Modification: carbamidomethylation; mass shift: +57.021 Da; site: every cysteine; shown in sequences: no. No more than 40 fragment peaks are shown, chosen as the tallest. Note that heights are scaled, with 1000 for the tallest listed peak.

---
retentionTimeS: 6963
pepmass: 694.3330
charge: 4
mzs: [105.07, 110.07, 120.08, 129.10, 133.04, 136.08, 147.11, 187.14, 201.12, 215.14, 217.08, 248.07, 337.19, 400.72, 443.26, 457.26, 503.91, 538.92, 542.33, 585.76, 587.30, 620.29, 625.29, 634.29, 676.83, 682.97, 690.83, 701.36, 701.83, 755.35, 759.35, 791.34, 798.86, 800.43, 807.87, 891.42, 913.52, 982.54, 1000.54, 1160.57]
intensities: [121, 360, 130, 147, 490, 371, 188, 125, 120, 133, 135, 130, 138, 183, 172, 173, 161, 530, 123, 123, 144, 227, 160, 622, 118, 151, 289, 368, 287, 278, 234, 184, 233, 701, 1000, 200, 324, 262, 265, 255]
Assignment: TSQREVVLSCPN(deam)GGSLTHTYTHIES (90%)
Modified residues: deamidation on N12
Mass error: +1.9 ppm
Explained intensity: 64%
Backbone bonds with an ion: 7 of 24
From protein: Mucin-2 (MUC2, Q02817)
Location: 5237-5261
Precursor neutral mass: 2773.303 Da
Peaks accounted for:
- 110.07: immonium H
- 133.04: immonium C(cam)
- 136.08: immonium Y
- 187.14: internal LT-CO
- 201.12: internal LS
- 215.14: internal LT
- 217.08: y_2-H2O+
- 248.07: internal SC
- 400.72: b_7++
- 457.26: b_8++
- 538.92: y_15+++
- 701.36: b_6+
- 701.83: y_13++
- 759.35: y_14++
- 798.86: y_15-H2O++
- 800.43: b_7+
- 807.87: y_15++
- 913.52: b_8+
- 982.54: b_9-H2O+
- 1000.54: b_9+
- 1160.57: b_10+

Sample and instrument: Species: Homo sapiens. Sample details: material: colorectal tissue, microdissected cells (FFPE); clinical group: adenoma. Precursors were fragmented using HCD.